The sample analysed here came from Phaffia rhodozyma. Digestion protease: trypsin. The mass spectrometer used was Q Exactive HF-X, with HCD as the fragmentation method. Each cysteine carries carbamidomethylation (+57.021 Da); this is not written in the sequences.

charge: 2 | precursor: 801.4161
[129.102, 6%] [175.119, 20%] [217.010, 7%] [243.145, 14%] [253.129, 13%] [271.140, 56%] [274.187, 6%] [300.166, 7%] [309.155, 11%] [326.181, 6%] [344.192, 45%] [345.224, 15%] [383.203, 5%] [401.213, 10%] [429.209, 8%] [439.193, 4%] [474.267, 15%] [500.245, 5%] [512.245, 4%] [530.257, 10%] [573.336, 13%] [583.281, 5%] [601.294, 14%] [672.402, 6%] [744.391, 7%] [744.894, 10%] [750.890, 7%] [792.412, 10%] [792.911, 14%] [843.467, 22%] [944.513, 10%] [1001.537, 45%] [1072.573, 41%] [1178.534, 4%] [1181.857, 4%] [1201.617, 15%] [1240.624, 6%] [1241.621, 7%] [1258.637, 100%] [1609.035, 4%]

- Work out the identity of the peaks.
  y1+ +R (175.12); y2+ +V (274.19); y3+ +A (345.22); y4+ +E (474.27); y5+ +V (573.34); y6+ +V (672.40); y8+ +GN (843.47); y9+ +T (944.51); y10+ +G (1001.54); y11+ +A (1072.57); y12+ +E (1201.62); y13+ +G (1258.64); y14++ +K(gg) (750.89); b2+ +TK(gg) (344.19); b3+ +G (401.21); b4+ +E (530.26); b5+ +A (601.29); y13-H2O+ (1240.62); y13-NH3+ (1241.62); b2-H2O+ (326.18); b3-H2O+ (383.20); b4-H2O+ (512.25); b5-H2O+ (583.28); precursor-H2O++ (792.41); internal GNV (271.14); internal K(gg)G (300.17); internal K(gg)GE (429.21); internal K(gg)GEA (500.25); precursor-H2O++ isotope (792.91)

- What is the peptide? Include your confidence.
  TK(gg)GEAGTGNVVEAVR
Est. probability: 99%
Next best: none close